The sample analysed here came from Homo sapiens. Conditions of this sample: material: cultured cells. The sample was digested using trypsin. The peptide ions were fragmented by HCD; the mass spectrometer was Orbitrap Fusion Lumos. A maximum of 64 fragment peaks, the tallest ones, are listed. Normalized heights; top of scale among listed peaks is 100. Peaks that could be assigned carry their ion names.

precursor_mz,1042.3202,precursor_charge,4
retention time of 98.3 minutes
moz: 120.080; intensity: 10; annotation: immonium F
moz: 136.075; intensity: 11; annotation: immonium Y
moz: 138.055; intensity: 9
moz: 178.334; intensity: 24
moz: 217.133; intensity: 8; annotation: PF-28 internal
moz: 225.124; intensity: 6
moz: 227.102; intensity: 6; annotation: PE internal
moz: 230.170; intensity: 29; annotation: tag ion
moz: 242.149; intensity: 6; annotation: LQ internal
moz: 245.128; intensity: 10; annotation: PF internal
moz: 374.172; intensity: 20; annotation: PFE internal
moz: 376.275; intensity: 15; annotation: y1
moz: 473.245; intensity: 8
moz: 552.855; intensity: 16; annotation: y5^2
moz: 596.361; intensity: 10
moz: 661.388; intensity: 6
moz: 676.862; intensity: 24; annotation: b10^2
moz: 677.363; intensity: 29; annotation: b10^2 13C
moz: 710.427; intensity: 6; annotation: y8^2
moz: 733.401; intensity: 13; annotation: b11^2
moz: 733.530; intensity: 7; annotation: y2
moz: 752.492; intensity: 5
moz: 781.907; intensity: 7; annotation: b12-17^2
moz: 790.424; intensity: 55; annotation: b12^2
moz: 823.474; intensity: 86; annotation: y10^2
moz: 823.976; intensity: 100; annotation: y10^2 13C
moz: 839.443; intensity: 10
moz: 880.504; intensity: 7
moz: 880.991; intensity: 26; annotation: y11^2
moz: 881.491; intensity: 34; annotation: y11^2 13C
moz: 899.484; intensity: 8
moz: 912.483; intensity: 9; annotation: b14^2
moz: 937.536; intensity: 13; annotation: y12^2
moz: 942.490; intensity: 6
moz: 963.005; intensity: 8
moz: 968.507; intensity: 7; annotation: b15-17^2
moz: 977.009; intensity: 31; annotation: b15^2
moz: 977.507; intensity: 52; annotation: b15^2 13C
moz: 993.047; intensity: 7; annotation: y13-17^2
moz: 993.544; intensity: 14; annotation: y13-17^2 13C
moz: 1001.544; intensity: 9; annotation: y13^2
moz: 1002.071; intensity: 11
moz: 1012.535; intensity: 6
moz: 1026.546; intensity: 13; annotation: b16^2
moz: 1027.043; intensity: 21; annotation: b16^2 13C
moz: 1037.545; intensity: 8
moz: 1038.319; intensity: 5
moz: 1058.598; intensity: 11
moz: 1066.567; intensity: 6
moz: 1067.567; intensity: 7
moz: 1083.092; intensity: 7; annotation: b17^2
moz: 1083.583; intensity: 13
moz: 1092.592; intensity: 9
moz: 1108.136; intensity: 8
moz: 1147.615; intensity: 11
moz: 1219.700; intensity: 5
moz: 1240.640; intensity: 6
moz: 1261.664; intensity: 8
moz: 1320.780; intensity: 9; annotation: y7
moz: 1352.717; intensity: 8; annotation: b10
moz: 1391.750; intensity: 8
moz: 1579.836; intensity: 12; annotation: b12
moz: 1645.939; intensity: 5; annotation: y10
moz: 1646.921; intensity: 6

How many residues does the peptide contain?
Peptide length = 30 residues.

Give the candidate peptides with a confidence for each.
[TMT6plex]-LTRPGSSYFNLNPFEVLQIDPEVTDEEIK[TMT6plex]K[TMT6plex]
Estimated confidence: very strong

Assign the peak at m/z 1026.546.
At m/z 1026.546 the ion is b16^2, which denotes the first 16 residues (LTRPGSSYFNLNPFEV), charge 2+.